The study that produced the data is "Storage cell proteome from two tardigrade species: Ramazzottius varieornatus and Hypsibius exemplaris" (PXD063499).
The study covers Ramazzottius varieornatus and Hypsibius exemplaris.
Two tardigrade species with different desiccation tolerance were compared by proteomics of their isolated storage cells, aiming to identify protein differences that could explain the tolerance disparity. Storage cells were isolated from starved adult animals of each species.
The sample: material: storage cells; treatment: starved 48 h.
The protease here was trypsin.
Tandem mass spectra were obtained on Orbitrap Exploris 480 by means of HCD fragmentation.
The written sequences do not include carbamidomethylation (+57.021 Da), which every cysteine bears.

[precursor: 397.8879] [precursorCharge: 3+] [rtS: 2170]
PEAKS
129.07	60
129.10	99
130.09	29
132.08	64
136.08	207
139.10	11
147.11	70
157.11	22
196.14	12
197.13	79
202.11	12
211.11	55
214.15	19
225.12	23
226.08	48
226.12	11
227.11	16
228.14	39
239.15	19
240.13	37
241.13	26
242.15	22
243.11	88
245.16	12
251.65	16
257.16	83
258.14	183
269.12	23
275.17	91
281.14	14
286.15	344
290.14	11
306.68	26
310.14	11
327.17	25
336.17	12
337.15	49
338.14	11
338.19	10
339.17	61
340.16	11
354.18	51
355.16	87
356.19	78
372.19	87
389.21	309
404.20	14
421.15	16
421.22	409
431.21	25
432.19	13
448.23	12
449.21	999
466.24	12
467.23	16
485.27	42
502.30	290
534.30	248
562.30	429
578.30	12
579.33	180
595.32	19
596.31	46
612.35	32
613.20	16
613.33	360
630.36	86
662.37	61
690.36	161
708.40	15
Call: REYLQINQK
Estimated confidence: 0.99
Modifications: none
Molecular formula: C52H86N16O16
Theoretical neutral mass: 1190.6408 Da
Mass error: +0.9 ppm
Share of listed intensity explained: 78%
Cleavages seen: 7 of 8
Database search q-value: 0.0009
From protein: Vitellogenin (RvY_01073-1, A0A1D1UL42)
Residues: 190-198
Organism: Ramazzottius varieornatus
Measured neutral mass: 1190.642 Da
Stretches of unproven order: R1-E2
Identified fragments:
ion	m/z
y1-H2O	129.10
y1-NH3	130.09
immonium Y	136.08
y1	147.11
internal LQ-CO	214.15
internal IN	228.14
internal LQ	242.15
internal NQ	243.11
y4 2+	251.65
y2-H2O	257.16
y2-NH3	258.14
b2-NH3	269.12
y2	275.17
b2	286.15
internal QIN	356.19
y3-NH3	372.19
y3	389.21
a3	421.22
b3-H2O	431.21
b3-NH3	432.19
b3	449.21
y4-NH3	485.27
y4	502.30
a4	534.30
b4	562.30
y5-NH3	613.33
y5	630.36
b5	690.36